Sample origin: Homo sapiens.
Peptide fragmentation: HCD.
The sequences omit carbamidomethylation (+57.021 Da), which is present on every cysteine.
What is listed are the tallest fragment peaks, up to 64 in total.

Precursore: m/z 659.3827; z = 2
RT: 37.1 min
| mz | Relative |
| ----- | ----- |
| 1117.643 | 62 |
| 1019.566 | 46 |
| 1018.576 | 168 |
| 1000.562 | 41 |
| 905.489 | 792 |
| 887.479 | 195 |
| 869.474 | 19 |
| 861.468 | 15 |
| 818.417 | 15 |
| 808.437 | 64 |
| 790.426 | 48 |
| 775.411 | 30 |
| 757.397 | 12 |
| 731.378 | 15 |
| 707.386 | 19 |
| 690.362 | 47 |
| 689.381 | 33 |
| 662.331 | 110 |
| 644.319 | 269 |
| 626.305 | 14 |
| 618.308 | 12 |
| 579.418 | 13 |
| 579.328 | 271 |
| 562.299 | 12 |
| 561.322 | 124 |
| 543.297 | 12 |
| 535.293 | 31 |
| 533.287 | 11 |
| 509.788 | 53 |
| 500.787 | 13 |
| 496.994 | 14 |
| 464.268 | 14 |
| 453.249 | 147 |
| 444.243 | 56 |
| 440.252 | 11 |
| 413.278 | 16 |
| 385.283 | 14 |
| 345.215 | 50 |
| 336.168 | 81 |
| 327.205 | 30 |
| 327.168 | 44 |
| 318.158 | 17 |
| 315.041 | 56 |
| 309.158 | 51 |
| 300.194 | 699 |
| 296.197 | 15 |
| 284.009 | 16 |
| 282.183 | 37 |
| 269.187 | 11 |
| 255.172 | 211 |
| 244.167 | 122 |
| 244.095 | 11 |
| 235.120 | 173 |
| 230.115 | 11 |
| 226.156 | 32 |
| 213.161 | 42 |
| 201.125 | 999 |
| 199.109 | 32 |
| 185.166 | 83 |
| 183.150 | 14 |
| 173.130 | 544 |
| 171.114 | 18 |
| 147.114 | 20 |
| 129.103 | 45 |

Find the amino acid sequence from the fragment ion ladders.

The precursor ion (m/z 659.3827, charge 2+) has a neutral mass of 1316.751 Da.

From a start of water plus a proton (19.018), the y ions read from the C-terminal end:
y1 147.114: +128.096 = K
y2 244.167: +97.053 = P
y3 345.215: +101.048 = T
y5 579.328: +234.113 = a gap that could be A + Y, or F + S, or H + P
y6 707.386: +128.058 = Q
y7 808.437: +101.051 = T
y8 905.489: +97.052 = P
y9 1018.576: +113.087 = L/I
y10 1117.643: +99.067 = V
The whole peptide (MH+) lies 200.12 above the last y ion, matching a gap that could be L/I + S, or T + V

b-ion ladder, read starting at the N-terminus, from a single proton (1.007):
b2 201.125: +200.118 = a gap that could be L/I + S, or T + V
b3 300.194: +99.069 = V
b4 413.278: +113.084 = L/I

Sequence with mass gaps: [gap 200.118]VLPTQ[gap 234.113]TPK. Read L as L or I.

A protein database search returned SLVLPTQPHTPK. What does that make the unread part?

200.118: SL, 200.116 by calculation
234.113: PH, 234.112 by calculation
Whole peptide: calculated 1316.745 Da, measured 1316.751.

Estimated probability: 99%
What each peak is: y1-18 = 129.103, y1 = 147.114, internal-PT-28 = 171.114, a2 = 173.130, internal-LV-28 = 185.166, internal-PT = 199.109, b2 = 201.125, internal-LV = 213.161, y2-18 = 226.156, internal-TQ = 230.115, internal-PH = 235.120, y2 = 244.167, b3-18 = 282.183, b3 = 300.194, internal-PTQ-18 = 309.158, internal-PHT-18 = 318.158, internal-PTQ = 327.168, y3-18 = 327.205, internal-PHT = 336.168, y3 = 345.215, a4 = 385.283, b4 = 413.278, internal-LPTQ = 440.252, y8-18(2+) = 444.243, y8(2+) = 453.249, y4-18 = 464.268, y9-18(2+) = 500.787, y9(2+) = 509.788, y5-18 = 561.322, y5-17 = 562.299, y5 = 579.328, internal-PTQPHT = 662.331, y6-18 = 689.381, y6-17 = 690.362, y6 = 707.386, y7-18 = 790.426, y7 = 808.437, y8-18 = 887.479, y8 = 905.489, y9-18 = 1000.562, y9 = 1018.576, y10 = 1117.643